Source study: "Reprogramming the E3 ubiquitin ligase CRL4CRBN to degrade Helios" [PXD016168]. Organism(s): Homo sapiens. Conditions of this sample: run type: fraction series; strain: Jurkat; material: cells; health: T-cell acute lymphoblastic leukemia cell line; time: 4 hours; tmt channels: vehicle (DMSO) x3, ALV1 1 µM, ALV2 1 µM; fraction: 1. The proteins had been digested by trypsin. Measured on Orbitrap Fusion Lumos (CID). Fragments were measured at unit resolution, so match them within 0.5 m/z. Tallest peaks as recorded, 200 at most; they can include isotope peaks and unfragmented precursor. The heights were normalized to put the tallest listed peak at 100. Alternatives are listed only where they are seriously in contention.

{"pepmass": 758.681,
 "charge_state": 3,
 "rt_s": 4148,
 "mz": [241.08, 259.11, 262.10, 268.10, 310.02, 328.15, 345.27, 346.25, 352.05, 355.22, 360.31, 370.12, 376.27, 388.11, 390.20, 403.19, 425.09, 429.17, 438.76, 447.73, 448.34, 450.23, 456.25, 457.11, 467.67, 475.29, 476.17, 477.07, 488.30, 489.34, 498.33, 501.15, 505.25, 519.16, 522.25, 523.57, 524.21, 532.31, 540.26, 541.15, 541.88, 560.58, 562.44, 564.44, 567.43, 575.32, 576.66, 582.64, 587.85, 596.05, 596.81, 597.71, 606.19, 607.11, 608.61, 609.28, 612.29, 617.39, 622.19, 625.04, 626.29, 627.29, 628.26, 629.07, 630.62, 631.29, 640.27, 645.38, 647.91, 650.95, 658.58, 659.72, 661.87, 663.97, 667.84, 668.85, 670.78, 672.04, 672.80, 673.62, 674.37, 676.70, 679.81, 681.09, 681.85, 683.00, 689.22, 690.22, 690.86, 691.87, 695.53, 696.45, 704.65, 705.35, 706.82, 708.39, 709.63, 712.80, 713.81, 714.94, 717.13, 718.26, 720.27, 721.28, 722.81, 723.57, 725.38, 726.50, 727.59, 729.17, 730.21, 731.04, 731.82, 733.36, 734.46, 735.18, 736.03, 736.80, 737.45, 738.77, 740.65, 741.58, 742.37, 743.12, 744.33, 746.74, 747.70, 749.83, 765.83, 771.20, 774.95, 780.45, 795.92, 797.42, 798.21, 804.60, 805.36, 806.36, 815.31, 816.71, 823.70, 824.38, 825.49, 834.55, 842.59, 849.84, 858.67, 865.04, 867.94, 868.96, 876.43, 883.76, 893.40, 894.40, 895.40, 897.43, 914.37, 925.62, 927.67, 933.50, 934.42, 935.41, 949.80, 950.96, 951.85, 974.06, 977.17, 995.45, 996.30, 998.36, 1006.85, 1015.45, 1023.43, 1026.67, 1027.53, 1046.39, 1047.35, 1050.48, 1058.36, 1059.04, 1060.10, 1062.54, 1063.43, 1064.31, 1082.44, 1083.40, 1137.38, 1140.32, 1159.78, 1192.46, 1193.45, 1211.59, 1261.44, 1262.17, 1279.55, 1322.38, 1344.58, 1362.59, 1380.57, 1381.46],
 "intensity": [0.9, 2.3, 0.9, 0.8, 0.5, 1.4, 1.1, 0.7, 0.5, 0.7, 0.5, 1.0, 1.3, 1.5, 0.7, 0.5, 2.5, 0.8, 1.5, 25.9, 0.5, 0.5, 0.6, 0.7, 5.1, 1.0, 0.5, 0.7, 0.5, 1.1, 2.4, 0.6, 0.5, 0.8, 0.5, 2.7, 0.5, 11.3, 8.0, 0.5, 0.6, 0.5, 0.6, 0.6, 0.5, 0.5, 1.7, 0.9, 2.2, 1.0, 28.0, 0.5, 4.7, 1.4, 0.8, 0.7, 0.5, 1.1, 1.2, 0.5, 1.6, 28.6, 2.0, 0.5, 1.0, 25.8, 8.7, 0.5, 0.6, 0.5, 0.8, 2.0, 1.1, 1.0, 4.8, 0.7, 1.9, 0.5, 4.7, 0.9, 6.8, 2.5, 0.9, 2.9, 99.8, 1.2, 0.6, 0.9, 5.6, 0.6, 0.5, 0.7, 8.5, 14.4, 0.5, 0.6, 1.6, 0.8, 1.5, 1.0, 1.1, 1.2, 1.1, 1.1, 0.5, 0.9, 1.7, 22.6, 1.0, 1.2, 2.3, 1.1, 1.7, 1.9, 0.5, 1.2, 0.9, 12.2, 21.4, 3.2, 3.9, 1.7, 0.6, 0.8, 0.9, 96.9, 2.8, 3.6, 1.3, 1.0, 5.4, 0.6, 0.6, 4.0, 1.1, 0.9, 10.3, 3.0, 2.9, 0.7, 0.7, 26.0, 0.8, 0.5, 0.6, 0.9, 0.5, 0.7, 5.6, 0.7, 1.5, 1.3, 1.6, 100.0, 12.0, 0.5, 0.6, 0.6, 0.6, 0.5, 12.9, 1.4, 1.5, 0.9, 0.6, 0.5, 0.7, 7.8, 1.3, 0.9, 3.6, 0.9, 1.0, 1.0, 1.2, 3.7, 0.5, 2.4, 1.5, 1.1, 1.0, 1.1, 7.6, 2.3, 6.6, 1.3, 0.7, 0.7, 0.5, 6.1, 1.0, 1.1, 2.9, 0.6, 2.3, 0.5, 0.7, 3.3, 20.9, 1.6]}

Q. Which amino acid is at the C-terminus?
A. Arginine, written R.

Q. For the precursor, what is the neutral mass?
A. 2273.021 Da, i.e. (m/z − 1.00728) × 3.

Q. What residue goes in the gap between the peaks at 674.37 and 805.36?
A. A residue mass of 131.04, that of methionine (M), matches the observed gap of 130.99.

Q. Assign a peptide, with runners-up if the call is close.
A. [TMT6plex]-EDSIMEEESTPAVSDYSR, probability 99%

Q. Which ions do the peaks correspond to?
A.
* 425.09 = y3
* 447.73 = y8 2+
* 498.33 = y9 2+
* 532.31 = b7 2+
* 540.26 = y4
* 541.15 = y4 isotope
* 596.81 = b8 2+
* 606.19 = y11 2+
* 627.29 = y5
* 628.26 = y5 isotope
* 631.29 = b9-H2O 2+
* 640.27 = b9 2+
* 674.37 = b4
* 681.85 = b10-H2O 2+
* 690.86 = b10 2+
* 726.50 = y13-H2O 2+ or y6
* 774.95 = b12 2+
* 797.42 = y7
* 805.36 = b5
* 806.36 = b5 isotope
* 815.31 = b13-H2O 2+
* 824.38 = b13 2+
* 867.94 = b14 2+
* 894.40 = y8
* 895.40 = y8 isotope
* 934.42 = b6
* 935.41 = b6 isotope
* 995.45 = y9
* 996.30 = y9 isotope
* 1006.85 = b16 2+
* 1050.48 = b17 2+
* 1063.43 = b7
* 1064.31 = b7 isotope
* 1082.44 = y10
* 1083.40 = y10 isotope
* 1192.46 = b8
* 1193.45 = b8 isotope
* 1279.55 = b9
* 1362.59 = b10-H2O
* 1380.57 = b10
* 1381.46 = b10 isotope

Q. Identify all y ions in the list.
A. y3, y4, y5, y7, y8, y9, y10 and y11.

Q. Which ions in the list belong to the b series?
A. b4, b5, b6, b7, b8, b9, b10, b12, b13, b14, b16 and b17.

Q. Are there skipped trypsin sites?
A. None present.